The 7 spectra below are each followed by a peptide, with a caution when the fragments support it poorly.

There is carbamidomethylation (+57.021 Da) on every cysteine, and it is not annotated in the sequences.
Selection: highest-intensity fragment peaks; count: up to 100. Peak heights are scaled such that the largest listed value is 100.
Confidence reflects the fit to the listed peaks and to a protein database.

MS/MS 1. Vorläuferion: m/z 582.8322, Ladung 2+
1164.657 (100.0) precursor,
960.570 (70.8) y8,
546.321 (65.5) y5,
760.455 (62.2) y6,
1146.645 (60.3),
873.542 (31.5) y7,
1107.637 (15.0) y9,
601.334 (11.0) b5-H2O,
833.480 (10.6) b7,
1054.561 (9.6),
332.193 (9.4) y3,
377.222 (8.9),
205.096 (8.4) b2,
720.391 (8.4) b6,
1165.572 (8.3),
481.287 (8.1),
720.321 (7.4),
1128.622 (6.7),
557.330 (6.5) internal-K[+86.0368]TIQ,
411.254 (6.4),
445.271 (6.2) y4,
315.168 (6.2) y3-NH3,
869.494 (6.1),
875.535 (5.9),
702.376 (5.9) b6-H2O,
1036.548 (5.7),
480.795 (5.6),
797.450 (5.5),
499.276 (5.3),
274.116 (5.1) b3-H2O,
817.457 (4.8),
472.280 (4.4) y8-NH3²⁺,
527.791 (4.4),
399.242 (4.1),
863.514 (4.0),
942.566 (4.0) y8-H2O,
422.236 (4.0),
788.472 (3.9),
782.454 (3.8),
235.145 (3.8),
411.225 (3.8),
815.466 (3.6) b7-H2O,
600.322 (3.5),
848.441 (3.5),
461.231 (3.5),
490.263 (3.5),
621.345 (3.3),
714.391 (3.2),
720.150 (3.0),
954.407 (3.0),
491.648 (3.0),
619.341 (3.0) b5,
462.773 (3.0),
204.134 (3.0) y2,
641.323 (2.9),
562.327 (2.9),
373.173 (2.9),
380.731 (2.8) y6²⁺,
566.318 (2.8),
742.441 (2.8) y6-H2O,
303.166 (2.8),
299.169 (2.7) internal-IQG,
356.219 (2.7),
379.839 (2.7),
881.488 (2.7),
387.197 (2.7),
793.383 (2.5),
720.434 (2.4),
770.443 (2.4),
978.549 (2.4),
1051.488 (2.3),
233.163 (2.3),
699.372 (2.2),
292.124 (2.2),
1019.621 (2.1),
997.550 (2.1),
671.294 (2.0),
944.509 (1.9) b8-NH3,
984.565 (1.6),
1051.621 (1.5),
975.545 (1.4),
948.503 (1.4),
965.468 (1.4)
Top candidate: GFSLK[+86.0368]TIQGK
Confidence: strong
Other possibilities: none

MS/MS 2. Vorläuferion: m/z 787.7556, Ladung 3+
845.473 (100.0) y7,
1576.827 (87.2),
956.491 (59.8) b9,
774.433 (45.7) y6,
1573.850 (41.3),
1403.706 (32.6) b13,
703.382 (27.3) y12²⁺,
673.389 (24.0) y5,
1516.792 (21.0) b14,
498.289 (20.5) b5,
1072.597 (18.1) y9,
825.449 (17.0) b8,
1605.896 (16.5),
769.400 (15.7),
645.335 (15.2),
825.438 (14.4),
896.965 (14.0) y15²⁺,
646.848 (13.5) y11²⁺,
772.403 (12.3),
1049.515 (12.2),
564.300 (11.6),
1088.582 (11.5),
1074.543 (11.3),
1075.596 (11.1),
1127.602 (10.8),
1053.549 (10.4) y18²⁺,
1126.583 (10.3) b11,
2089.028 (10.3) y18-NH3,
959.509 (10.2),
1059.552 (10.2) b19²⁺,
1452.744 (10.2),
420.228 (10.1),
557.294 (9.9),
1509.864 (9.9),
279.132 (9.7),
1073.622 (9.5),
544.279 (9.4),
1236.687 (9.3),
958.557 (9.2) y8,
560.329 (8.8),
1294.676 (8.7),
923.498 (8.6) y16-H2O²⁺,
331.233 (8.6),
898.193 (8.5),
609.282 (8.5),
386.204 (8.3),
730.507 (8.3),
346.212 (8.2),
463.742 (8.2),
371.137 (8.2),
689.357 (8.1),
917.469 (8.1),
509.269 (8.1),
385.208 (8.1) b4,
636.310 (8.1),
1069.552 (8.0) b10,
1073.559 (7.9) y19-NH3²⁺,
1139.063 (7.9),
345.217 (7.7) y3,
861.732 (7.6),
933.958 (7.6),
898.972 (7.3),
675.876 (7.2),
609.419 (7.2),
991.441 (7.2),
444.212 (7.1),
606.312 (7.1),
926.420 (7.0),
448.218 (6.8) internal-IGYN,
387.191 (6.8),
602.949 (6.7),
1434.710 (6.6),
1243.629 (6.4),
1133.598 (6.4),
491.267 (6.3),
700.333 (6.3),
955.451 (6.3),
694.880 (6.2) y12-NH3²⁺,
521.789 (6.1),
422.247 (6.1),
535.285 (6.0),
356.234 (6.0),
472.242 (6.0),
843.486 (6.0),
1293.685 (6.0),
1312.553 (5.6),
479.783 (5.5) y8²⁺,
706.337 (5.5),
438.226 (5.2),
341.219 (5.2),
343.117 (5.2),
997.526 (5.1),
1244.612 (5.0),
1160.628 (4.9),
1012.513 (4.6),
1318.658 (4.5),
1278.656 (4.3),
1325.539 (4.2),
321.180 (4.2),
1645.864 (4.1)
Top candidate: VVGELAQQMIGYNLATK[+72.0211]QTPK
Confidence: moderate
Other possibilities: VVGELAQQMIGYNLATKQTPK[+72.0211] - very weak
These differ only in where the modification sits.

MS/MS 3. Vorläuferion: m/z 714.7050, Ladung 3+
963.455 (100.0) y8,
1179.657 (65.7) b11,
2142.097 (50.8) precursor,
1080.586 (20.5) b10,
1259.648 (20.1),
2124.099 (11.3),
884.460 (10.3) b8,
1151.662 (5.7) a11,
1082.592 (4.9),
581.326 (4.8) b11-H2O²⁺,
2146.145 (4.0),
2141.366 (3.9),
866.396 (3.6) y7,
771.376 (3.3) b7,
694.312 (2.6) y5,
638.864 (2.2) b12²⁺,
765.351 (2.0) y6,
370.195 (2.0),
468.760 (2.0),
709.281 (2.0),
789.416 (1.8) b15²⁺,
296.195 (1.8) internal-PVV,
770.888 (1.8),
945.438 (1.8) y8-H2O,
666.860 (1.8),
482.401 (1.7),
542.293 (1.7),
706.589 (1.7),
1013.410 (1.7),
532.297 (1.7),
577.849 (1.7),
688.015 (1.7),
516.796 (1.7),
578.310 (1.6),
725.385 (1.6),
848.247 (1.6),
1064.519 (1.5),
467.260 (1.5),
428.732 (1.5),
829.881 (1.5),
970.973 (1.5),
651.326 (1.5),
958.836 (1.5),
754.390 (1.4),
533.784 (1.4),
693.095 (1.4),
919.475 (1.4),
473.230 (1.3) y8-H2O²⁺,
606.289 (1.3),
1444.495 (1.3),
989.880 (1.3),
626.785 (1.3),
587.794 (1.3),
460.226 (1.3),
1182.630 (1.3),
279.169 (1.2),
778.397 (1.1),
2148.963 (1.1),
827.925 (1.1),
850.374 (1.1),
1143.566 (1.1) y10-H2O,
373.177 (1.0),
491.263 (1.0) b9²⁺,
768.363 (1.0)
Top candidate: FGK[+86.0368]HGGTIPVVPTAEFQDR
Confidence: weak
Other possibilities: none

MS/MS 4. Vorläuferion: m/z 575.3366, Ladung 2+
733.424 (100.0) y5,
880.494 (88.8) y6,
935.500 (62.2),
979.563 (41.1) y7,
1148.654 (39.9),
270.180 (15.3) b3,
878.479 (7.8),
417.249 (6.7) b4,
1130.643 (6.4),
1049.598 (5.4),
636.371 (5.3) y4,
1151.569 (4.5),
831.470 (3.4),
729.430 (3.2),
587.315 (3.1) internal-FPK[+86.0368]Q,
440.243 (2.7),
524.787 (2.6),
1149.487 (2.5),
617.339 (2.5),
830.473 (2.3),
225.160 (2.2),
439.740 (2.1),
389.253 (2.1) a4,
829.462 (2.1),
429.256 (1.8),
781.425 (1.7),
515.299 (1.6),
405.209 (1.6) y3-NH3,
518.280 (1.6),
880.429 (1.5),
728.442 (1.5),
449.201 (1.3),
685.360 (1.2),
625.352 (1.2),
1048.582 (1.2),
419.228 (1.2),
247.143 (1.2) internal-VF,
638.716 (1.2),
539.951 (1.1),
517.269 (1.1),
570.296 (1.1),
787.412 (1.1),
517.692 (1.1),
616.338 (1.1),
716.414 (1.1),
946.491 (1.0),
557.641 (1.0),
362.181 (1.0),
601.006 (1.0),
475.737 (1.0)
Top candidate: GIVFPK[+86.0368]QFK
Confidence: strong
Other possibilities: none

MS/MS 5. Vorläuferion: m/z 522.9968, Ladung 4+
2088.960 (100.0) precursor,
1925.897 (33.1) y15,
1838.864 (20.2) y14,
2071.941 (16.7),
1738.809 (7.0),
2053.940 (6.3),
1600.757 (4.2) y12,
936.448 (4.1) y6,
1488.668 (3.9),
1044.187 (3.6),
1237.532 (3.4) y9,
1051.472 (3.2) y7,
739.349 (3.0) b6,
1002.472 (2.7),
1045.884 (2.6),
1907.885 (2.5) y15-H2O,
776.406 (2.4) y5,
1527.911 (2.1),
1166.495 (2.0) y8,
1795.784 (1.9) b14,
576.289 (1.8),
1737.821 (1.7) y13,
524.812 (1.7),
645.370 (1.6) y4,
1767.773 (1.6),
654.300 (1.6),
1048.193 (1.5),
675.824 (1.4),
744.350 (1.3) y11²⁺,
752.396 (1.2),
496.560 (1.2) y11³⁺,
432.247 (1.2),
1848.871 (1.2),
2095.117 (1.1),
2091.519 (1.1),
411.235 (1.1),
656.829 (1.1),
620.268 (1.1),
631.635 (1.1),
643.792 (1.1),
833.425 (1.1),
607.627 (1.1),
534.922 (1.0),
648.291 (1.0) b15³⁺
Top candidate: YSTHLHLADDCMK[+86.0368]HFK
Confidence: strong
Other possibilities: none

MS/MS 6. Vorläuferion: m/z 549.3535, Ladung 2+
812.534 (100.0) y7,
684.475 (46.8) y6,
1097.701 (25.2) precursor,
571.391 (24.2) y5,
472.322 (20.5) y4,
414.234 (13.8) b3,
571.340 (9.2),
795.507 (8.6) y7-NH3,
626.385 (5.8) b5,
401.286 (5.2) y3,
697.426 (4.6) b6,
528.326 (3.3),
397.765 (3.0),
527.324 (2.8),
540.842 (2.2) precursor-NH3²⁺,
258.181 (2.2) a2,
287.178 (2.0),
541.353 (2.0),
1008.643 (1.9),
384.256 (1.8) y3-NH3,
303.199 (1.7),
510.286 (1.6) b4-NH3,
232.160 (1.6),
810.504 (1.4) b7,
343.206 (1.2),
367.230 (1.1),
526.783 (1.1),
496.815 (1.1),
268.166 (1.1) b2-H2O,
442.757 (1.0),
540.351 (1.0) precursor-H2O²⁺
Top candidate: AK[+86.0368]QLVALLR
Confidence: strong
Other possibilities: none

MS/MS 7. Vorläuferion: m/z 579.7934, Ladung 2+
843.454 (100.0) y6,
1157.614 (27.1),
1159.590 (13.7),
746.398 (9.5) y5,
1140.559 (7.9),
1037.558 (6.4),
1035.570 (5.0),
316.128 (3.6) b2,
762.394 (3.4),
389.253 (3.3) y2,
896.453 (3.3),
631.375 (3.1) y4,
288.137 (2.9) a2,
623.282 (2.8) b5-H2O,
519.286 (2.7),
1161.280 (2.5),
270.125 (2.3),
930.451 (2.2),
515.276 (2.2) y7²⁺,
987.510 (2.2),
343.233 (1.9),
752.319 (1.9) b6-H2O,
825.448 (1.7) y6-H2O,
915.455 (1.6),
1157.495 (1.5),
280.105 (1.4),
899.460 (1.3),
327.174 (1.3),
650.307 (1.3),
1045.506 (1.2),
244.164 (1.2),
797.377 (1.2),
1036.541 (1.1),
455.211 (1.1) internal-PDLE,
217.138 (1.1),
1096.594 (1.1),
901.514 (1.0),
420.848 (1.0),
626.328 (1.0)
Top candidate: EWPDLEK[+86.0368]R
Confidence: strong
Other possibilities: none

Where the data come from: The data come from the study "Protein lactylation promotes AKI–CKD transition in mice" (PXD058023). The sample was prepared from Mus musculus. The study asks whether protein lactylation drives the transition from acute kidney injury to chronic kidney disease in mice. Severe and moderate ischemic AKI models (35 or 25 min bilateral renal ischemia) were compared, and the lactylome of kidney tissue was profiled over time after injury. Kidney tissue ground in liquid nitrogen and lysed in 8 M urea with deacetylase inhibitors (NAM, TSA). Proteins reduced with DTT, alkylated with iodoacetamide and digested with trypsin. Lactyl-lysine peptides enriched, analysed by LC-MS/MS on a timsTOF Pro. The proteins underwent trypsin digestion. For these measurements the instrument was timsTOF Pro. Charge deconvolution was applied to those fragments whose charge was readable.